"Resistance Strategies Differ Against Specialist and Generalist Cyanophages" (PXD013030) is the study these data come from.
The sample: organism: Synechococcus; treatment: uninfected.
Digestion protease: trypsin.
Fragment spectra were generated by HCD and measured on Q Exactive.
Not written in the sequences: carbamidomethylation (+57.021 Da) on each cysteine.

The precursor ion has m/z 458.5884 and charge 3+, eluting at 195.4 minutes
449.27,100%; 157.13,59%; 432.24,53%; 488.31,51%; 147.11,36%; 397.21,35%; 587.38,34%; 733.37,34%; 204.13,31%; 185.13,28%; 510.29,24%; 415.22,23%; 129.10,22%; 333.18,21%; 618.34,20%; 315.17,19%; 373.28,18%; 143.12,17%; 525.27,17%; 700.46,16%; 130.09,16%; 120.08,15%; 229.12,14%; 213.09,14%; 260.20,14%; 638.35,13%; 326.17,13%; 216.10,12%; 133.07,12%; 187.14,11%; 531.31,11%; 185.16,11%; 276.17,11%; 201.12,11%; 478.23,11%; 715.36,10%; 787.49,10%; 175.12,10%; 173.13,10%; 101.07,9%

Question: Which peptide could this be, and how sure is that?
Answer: {"AIETIIDSVVEGK": "99%"}

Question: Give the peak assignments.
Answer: 147.11 y1 +K, 204.13 y2 +G, 333.18 y3 +E, 432.24 y4 +V, 531.31 y5 +V, 618.34 y6 +S, 733.37 y7 +D, 185.13 b2 +AI, 415.22 b4 +ET, 129.10 y1-H2O, 130.09 y1-NH3, 315.17 y3-H2O, 715.36 y7-H2O, 397.21 b4-H2O, 510.29 b5-H2O, 157.13 a2, 201.12 int(ID-CO), 229.12 int(ID)

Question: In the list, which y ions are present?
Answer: y1, y2, y3, y4, y5, y6 and y7.

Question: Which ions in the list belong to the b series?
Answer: b2 and b4.

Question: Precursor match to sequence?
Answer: Taking 458.5889 as the calculated m/z, the error equals -1.2 ppm.

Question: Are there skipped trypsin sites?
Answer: Zero.